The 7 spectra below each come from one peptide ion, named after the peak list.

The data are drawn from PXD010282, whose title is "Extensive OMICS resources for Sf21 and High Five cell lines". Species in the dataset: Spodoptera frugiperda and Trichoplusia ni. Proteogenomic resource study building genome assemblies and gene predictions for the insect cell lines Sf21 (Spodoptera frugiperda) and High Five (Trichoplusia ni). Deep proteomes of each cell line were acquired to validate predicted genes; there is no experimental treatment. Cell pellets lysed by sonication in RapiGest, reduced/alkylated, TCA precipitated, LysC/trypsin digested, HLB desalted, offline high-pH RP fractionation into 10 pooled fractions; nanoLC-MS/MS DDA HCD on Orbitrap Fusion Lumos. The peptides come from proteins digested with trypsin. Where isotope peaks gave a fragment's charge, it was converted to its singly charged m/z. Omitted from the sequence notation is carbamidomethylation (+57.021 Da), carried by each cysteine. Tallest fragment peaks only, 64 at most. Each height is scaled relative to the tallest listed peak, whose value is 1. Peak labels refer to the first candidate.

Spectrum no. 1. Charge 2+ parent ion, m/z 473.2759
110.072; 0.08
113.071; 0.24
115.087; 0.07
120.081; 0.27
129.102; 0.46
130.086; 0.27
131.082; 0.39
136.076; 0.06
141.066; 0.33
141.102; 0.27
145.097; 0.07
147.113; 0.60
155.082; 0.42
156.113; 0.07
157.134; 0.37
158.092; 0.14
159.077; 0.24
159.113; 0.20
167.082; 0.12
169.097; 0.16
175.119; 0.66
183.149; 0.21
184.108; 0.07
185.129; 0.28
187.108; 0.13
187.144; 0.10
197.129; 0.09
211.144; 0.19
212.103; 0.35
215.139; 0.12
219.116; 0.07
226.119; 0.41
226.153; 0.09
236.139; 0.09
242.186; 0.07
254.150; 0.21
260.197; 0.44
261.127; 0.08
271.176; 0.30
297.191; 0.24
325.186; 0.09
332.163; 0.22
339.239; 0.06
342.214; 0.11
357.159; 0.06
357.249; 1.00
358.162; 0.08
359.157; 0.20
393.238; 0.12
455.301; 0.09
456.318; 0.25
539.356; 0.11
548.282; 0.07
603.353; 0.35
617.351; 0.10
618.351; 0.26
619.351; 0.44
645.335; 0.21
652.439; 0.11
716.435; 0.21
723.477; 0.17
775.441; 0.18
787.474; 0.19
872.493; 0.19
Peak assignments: 357.249 (y3) | 147.113 (y1) | 129.102 (y1-H2O) | 260.197 (y2) | 131.082 (a2) | 603.353 (y5) | 212.103 (b3-H2O) | 141.066 (b2-H2O) | 130.086 (y1-NH3) | 456.318 (y4) | 159.077 (b2) | 332.163 (int(AIM[Oxidation])) | 716.435 (y6) | 787.474 (y7) | 723.477 (y7-CH4SO) | 539.356 (y5-CH4SO) | 652.439 (y6-CH4SO) | 325.186 (b4-H2O) | 242.186 (y2-H2O) | 339.239 (y3-H2O)
Sequence: GTAIM[Oxidation]VPLK
Confidence in the match: confident, 99%

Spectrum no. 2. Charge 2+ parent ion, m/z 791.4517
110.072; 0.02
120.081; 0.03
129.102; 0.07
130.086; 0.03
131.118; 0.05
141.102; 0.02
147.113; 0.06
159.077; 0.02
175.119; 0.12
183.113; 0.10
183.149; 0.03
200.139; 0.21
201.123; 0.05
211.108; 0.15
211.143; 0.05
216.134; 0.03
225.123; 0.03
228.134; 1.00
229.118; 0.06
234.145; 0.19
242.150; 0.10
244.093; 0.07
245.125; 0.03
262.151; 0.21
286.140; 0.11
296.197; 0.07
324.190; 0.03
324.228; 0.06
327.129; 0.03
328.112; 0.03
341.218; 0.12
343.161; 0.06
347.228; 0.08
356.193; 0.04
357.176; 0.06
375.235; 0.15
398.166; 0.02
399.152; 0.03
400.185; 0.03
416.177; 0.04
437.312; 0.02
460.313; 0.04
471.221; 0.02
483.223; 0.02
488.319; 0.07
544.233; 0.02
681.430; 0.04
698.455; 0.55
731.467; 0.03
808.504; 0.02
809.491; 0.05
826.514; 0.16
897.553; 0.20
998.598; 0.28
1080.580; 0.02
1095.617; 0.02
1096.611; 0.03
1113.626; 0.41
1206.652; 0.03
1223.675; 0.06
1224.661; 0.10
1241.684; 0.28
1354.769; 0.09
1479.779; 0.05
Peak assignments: 228.134 (b2) | 698.455 (y6) | 1113.626 (y10) | 998.598 (y9) | 1241.684 (y11) | 262.151 (y2) | 200.139 (a2) | 897.553 (y8) | 826.514 (y7) | 211.108 (b2-NH3) | 375.235 (y3) | 341.218 (b3) | 175.119 (y1) | 1224.661 (y11-NH3) | 183.113 (int(IS-H2O)) | 242.150 (int(IQ)) | 1354.769 (y12) | 488.319 (y4) | 244.093 (int(QD)) | 1223.675 (y11-H2O) | 357.176 (int(IQD)) | 324.228 (int(PLL)) | 201.123 (int(IS)) | 809.491 (y7-NH3) | 211.143 (int(PL)) | 681.430 (y6-NH3) | 356.193 (int(NIQ)) | 416.177 (int(QDTA)) | 324.190 (b3-NH3) | 183.149 (int(PL-CO)) | 245.125 (y2-NH3) | 808.504 (y7-H2O) | 437.312 (int(PLLI)) | 471.221 (int(NIQD)) | 1095.617 (y10-H2O)
Sequence: INIQDTAQPLLISR
Confidence in the match: confident, 99%
Species: Spodoptera frugiperda

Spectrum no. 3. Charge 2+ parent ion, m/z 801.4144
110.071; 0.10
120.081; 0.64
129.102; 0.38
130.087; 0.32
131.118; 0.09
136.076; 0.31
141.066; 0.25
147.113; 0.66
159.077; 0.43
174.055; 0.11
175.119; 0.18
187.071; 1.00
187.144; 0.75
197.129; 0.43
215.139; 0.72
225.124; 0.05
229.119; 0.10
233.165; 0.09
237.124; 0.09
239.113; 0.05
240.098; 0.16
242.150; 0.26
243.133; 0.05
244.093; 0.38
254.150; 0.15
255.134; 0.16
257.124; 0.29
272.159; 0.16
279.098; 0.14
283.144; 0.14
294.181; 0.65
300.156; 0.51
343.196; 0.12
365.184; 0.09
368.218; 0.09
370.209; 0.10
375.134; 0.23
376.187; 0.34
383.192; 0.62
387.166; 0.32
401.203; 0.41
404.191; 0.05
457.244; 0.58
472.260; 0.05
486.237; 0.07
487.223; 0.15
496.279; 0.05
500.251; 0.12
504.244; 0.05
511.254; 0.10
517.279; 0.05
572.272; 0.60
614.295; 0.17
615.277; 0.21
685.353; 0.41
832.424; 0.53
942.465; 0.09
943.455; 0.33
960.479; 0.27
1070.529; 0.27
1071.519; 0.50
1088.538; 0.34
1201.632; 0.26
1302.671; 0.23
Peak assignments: 187.071 (b2) | 187.144 (int(IT-CO)) | 215.139 (int(IT)) | 147.113 (y1) | 294.181 (y2) | 120.081 (immonium F) | 383.192 (b4-H2O) | 572.272 (y4) | 457.244 (y3) | 832.424 (y6) | 300.156 (b3) | 1071.519 (y8-NH3) | 159.077 (a2) | 197.129 (int(IT-H2O)) | 685.353 (y5) | 401.203 (b4) | 129.102 (y1-H2O) | 1088.538 (y8) | 376.187 (int(FLD)) | 943.455 (y7-NH3) | 130.087 (y1-NH3) | 136.076 (immonium Y) | 257.124 (int(QQ)) | 1070.529 (y8-H2O) | 960.479 (y7) | 1201.632 (y9) | 242.150 (int(LQ)) | 1302.671 (y10) | 272.159 (a3) | 279.098 (int(DY)) | 343.196 (int(TLQ)) | 229.119 (int(LD)) | 370.209 (int(LQQ)) | 942.465 (y7-H2O) | 496.279 (b5-H2O) | 243.133 (int(EI)) | 404.191 (int(QQF)) | 517.279 (int(LQQF)) | 504.244 (int(QFLD)) | 225.124 (int(EI-H2O))
Sequence: GEITLQQFLDYFK
Confidence in the match: confident, 99%
Species: Spodoptera frugiperda

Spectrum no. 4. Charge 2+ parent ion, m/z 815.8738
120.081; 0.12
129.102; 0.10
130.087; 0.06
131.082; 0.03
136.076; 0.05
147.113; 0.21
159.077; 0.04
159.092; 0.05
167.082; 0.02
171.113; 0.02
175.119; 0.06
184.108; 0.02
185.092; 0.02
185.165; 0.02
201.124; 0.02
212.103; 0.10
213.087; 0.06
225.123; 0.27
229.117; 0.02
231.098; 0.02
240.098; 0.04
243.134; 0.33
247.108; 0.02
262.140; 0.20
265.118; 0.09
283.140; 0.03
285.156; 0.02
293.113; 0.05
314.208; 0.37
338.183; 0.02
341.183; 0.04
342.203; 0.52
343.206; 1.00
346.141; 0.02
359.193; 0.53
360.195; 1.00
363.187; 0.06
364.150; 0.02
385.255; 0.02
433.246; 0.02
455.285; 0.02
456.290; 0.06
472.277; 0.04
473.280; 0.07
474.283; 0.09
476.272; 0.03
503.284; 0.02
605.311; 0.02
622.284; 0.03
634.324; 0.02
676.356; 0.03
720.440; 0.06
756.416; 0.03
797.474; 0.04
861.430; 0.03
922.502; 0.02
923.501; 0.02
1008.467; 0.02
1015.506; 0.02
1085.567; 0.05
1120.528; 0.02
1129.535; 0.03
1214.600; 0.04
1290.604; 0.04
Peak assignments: 147.113 (y1) | 120.081 (immonium F) | 129.102 (y1-H2O) | 265.118 (a2) | 130.087 (y1-NH3) | 136.076 (immonium Y) | 293.113 (b2) | 346.141 (b3-H2O) | 634.324 (y5) | 1120.528 (y10) | 364.150 (b3) | 503.284 (y4)
Sequence: EYAFSEGNVMLENK
Confidence in the match: fairly confident, 90%

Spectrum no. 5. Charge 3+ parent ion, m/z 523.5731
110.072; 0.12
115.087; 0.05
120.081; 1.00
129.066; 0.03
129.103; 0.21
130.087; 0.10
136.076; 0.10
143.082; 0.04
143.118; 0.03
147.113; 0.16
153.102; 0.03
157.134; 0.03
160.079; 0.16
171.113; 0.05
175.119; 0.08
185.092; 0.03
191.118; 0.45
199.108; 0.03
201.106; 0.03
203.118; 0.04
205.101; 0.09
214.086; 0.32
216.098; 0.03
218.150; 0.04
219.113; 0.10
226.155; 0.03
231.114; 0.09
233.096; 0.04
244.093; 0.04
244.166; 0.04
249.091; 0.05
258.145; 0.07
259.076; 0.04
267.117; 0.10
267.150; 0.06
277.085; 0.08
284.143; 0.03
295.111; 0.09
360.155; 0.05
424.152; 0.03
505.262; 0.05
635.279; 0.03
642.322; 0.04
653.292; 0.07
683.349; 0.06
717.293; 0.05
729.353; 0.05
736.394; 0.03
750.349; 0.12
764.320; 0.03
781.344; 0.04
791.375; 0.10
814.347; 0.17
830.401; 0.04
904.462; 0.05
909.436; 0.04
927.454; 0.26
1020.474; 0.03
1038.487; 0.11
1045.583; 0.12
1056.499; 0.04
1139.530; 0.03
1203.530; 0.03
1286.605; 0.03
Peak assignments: 120.081 (immonium F) | 191.118 (a2) | 927.454 (y8) | 129.103 (y1-H2O) | 147.113 (y1) | 110.072 (immonium H) | 1038.487 (y9-H2O) | 130.087 (y1-NH3) | 219.113 (b2) | 267.117 (int(FM[Oxidation]-CO)) | 295.111 (int(FM[Oxidation])) | 277.085 (int(M[Oxidation]E)) | 258.145 (y2-NH3) | 653.292 (int(PTSHTE)) | 249.091 (int(M[Oxidation]E-CO)) | 729.353 (y6) | 505.262 (y4) | 171.113 (int(PT-CO)) | 259.076 (int(M[Oxidation]E-H2O)) | 909.436 (y8-H2O) | 642.322 (y5) | 830.401 (y7) | 1056.499 (y9) | 1286.605 (y11-CH4SO) | 424.152 (int(FM[Oxidation]E)) | 1139.530 (y10-CH4SO) | 199.108 (int(PT)) | 1203.530 (y10)
Sequence: AFFM[Oxidation]EPTSHTEQK
Confidence in the match: confident, 99%

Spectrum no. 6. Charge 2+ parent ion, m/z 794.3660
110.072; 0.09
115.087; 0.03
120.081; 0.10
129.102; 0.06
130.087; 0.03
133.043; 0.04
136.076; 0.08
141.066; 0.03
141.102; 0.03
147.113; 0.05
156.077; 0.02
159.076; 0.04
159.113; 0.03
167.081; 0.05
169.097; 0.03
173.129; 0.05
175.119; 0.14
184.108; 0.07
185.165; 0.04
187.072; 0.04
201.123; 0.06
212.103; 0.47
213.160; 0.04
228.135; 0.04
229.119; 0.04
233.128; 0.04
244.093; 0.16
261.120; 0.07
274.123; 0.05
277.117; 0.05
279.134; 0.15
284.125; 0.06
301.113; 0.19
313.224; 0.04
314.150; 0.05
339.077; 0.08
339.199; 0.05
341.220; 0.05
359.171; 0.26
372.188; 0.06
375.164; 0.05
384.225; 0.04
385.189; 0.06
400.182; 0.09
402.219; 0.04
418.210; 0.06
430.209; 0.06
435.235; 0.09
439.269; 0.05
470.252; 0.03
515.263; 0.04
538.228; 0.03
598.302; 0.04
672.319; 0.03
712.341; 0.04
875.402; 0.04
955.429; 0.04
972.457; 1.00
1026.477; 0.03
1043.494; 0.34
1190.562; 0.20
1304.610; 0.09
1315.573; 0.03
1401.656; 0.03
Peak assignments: 972.457 (y7) | 212.103 (int(PN)) | 1043.494 (y8) | 359.171 (int(PNF)) | 1190.562 (y9) | 175.119 (y1) | 120.081 (immonium F) | 1304.610 (y10) | 435.235 (y3) | 136.076 (immonium Y) | 184.108 (int(PN-CO)) | 418.210 (y3-NH3) | 430.209 (int(PNFA)) | 284.125 (b3) | 375.164 (int(PYN)) | 159.076 (a2) | 712.341 (y5) | 187.072 (b2) | 598.302 (y4) | 875.402 (y6) | 955.429 (y7-NH3) | 1401.656 (y11) | 169.097 (int(AP)) | 141.102 (int(AP-CO)) | 1026.477 (y8-NH3) | 538.228 (int(PYNY))
Sequence: GEPNFAPYNYPYR
Confidence in the match: confident, 99%

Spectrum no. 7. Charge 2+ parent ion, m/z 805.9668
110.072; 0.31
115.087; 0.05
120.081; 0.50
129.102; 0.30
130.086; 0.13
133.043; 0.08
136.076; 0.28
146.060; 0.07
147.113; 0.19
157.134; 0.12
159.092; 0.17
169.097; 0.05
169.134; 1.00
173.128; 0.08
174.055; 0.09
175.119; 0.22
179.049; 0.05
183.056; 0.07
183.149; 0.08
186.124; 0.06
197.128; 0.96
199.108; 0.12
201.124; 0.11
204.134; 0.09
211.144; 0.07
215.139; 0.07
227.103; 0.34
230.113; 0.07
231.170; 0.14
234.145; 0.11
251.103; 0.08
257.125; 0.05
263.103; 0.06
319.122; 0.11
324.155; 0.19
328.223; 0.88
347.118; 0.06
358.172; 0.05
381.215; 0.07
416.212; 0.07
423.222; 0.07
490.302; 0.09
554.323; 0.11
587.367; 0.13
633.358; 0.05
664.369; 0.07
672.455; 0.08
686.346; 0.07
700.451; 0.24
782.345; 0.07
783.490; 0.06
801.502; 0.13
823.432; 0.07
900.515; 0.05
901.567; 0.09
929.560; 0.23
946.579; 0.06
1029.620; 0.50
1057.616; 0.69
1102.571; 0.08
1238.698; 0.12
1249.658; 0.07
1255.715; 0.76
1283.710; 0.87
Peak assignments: 328.223 (y3) | 1283.710 (b11) | 1255.715 (a11) | 1057.616 (b9) | 120.081 (immonium F) | 1029.620 (a9) | 700.451 (b6) | 929.560 (b8) | 324.155 (int(PEP)) | 231.170 (y2) | 801.502 (b7) | 587.367 (b5) | 554.323 (y5) | 901.567 (a8) | 672.455 (a6) | 664.369 (y6-H2O) | 423.222 (int(PEPV)) | 783.490 (b7-H2O) | 633.358 (b11-H2O++) | 358.172 (int(TQQ))
Sequence: RFGLLLTQQPEPVL
Confidence in the match: confident, 99%